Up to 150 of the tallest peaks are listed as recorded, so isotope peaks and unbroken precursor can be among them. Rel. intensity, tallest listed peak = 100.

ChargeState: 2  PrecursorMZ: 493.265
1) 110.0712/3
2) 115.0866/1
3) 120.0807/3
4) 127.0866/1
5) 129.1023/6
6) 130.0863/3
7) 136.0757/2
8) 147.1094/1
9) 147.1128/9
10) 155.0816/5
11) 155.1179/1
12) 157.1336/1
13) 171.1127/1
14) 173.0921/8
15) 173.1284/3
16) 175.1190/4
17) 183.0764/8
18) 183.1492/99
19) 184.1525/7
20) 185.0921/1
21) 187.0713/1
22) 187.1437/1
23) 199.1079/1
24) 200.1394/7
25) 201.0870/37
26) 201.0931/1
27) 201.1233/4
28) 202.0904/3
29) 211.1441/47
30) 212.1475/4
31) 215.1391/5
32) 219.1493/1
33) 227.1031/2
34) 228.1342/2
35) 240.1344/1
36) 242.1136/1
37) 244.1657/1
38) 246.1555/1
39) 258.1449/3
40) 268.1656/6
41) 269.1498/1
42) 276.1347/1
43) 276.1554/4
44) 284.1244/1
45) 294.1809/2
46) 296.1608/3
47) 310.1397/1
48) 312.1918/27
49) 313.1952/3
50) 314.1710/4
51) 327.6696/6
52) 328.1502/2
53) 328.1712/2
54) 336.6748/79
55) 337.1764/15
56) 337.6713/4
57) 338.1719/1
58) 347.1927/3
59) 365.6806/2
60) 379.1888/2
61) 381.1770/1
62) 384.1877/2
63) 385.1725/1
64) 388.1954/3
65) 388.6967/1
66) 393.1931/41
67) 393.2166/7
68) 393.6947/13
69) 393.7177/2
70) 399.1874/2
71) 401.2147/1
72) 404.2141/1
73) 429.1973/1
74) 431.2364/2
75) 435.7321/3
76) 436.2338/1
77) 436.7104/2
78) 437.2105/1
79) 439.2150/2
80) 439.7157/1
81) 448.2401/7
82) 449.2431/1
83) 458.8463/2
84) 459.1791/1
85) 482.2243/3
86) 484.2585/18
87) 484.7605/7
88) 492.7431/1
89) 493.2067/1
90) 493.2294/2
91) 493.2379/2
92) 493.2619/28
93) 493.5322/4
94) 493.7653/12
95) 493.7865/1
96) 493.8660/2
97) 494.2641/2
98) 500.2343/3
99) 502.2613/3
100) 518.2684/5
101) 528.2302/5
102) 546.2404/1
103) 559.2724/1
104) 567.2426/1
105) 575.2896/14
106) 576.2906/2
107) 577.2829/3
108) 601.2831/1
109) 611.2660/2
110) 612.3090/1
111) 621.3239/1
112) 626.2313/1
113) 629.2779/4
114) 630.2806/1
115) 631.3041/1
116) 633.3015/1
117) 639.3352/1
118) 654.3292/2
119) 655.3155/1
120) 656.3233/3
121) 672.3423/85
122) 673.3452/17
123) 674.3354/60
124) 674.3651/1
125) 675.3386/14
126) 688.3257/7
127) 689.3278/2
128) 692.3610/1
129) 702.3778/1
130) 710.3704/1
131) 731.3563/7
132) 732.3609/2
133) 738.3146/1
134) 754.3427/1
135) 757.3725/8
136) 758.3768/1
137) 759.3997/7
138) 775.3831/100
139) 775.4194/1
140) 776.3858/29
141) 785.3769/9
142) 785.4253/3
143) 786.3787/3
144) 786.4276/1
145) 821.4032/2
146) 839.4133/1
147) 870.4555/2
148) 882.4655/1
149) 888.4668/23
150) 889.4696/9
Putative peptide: PITPETAEK
Estimated confidence: 0.99
Alternatives: none close
Mods: none | Calculated mass: 984.5128 Da | Intensity explained: 59% | Backbone bonds with an ion: 8 of 8 | Protein: Cell division control protein 42 homolog (CDC42, P60953) | Protein's organism: Homo sapiens | Measured neutral mass: 984.515 Da
Labelled peaks: 775.38 [y7] | 183.15 [a2] | 674.34 [y6] | 211.14 [b2] | 201.09 [internal-AE] | 776.39 [y7 iso1] | 493.26 [parent²⁺] | 312.19 [b3] | 888.47 [y8] | 484.26 [parent-H2O²⁺] | 675.34 [y6 iso1] | 493.77 [parent²⁺ iso1] | 147.11 [y1] | 889.47 [y8 iso1] | 757.37 [y7-H2O] | 173.09 [internal-TA] | 183.08 [internal-AE-H2O] | 448.24 [y4] | 184.15 [a2 iso1] | 484.76 [parent-H2O²⁺ iso1] | 129.10 [y1-H2O] | 215.14 [internal-IT] | 155.08 [internal-TA-H2O] | 528.23 [internal-PETAE] | 337.67 [y6²⁺] | 276.16 [y2] | 212.15 [b2 iso1] | 130.09 [y1-NH3] | 577.28 [y5] | 388.20 [y7²⁺] | 347.19 [y3] | 258.14 [y2-H2O] | 656.32 [y6-H2O] | 435.73 [y8-H2O²⁺] | 313.20 [b3 iso1] | 202.09 [internal-AE iso1] | 328.15 [internal-TPE] | 294.18 [b3-H2O] | 399.19 [internal-PETA] | 227.10 [internal-PE] | 379.19 [y7-H2O²⁺] | 494.26 [parent²⁺ iso2] | 821.40 [b8-H2O] | 870.46 [y8-H2O] | 692.36 [b7-H2O] | 758.38 [y7-H2O iso1] | 310.14 [internal-TPE-H2O] | 388.70 [y7²⁺ iso1] | 429.20 [internal-TPET] | 839.41 [b8] | 171.11 [internal-TP-CO] | 621.32 [b6-H2O] | 338.17 [y6²⁺ iso1] | 199.11 [internal-TP] | 559.27 [y5-H2O] | 436.23 [y8-H2O²⁺ iso1] | 449.24 [y4 iso1] | 639.34 [b6] | 710.37 [b7] | 187.14 [internal-IT-CO]

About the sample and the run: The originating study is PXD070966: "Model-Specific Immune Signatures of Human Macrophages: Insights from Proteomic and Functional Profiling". The sample analysed here came from Homo sapiens. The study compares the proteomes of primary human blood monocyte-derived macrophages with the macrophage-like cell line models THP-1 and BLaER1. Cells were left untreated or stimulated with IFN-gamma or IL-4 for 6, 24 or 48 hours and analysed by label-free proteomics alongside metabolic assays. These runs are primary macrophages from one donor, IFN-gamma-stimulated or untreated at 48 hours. Sample details: material: PBMC-derived macrophages; treatment: IFN-gamma; dose: 10 ng/mL; time: 48 h; medium: RPMI-1640 with 5% human serum and M-CSF. Proteins were proteolysed with trypsin. The instrument was Orbitrap Exploris 480, and the fragmentation method was HCD.